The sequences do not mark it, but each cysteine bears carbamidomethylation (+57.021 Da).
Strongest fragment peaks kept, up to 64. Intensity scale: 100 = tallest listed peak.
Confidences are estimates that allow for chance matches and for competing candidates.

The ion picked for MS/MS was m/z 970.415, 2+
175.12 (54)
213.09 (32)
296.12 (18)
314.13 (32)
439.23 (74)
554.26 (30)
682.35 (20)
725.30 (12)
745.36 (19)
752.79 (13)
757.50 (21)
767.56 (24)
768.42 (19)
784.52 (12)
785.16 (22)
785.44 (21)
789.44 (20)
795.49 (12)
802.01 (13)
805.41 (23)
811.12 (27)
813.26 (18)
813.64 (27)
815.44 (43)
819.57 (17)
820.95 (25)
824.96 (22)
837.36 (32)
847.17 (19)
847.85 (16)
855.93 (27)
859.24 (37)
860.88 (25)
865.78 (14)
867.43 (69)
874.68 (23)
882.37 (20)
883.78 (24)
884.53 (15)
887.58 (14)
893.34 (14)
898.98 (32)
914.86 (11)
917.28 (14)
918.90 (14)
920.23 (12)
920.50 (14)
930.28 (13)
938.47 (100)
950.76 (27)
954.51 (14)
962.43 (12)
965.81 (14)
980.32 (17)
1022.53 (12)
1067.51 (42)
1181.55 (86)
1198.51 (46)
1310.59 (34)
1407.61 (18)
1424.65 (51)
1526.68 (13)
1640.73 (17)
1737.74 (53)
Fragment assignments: y8 = 938.47, y10 = 1181.55, y3 = 439.23, y7 = 867.43, y1 = 175.12, y15 = 1737.74, y12 = 1424.65, y9 = 1067.51, y11 = 1310.59, internal PDT = 314.13, internal PD = 213.09, y4 = 554.26, y15-17(2+) = 860.88, y5 = 682.35, internal PDT-18 = 296.12, y12-17 = 1407.61, y14 = 1640.73
Plausible peptides: {"DSPDTNENEAGQKDTYR": "99%"}
Monoisotopic mass: 1938.8191 Da | Intensity explained: 45% | Bond coverage: 12 of 16 | Precursor neutral mass: 1938.815 Da

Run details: Organism(s): Schistosoma mansoni. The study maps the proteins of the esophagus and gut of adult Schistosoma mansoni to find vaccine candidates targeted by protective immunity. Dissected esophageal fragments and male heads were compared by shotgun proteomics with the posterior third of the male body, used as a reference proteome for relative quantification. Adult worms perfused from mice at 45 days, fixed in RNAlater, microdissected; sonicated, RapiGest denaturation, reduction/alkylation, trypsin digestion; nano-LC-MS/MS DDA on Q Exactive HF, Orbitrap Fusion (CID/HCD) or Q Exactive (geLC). Digestion protease: trypsin.